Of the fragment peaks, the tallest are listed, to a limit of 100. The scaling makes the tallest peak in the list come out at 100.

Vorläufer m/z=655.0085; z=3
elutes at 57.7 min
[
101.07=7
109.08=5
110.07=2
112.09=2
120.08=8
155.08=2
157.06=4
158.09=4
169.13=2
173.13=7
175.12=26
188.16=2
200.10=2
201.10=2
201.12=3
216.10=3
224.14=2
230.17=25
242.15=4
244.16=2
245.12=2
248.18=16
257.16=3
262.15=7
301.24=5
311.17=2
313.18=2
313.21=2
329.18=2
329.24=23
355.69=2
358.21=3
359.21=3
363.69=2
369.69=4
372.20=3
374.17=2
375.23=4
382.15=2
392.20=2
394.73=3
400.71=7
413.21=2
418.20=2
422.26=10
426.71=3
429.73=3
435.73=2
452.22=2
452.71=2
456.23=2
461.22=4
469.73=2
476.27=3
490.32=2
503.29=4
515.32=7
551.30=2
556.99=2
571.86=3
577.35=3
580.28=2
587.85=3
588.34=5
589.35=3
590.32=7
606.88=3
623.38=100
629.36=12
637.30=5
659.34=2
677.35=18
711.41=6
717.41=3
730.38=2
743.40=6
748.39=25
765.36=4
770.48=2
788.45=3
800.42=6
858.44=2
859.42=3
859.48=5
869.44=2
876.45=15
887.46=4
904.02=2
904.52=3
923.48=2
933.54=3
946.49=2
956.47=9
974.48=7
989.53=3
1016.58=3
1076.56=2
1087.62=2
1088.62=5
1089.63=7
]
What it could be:
1. (tmt)-VWNNGSSLQASSQLSR: 99%
Mods: a TMT 6/10/11-plex tag on the N-terminus
Precursor mass error: -4.3 ppm
Matched intensity: 45%
Backbone bonds with an ion: 15 of 15
Source protein: Transcriptional repressor p66 alpha (Gatad2a, Q8CHY6)
Location: 514-529
Taxon: Mus musculus
Observed mass: 1962.004 Da
Residues whose order the peaks leave open: none
Identified fragments: {"imm. Q": 101.07, "imm. R-NH3": 112.09, "y(1)-NH3": 158.09, "y(1)": 175.12, "cleaved tag": 230.17, "y(2)-NH3": 245.12, "y(2)": 262.15, "a(1)": 301.24, "int. SLQ-H2O": 311.17, "int. LQA": 313.18, "int. SLQ": 329.18, "b(1)": 329.24, "y(3)-NH3": 358.21, "int. QASS": 374.17, "y(3)": 375.23, "y(8)-H2O++": 429.73, "y(4)": 503.29, "b(2)": 515.32, "y(5)": 590.32, "b(3)": 629.36, "y(6)-H2O": 659.34, "y(6)": 677.35, "y(7)-H2O": 730.38, "b(4)": 743.40, "y(7)": 748.39, "b(5)": 800.42, "y(8)-H2O": 858.44, "y(8)-NH3": 859.42, "b(6)-H2O": 869.44, "y(8)": 876.45, "b(6)": 887.46, "a(7)": 946.49, "b(7)-H2O": 956.47, "b(7)": 974.48, "y(9)": 989.53, "y(10)": 1076.56}

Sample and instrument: Sampled organism(s): Mus musculus. Sample details: material: CD4+ T cell blasts; extract: streptavidin affinity purification; mixed: p110δ-AviTag vs control pull-down, unstimulated vs TCR-stimulated. Enzyme used for proteolysis: trypsin. Spectra from Q Exactive Plus, fragmentation method HCD.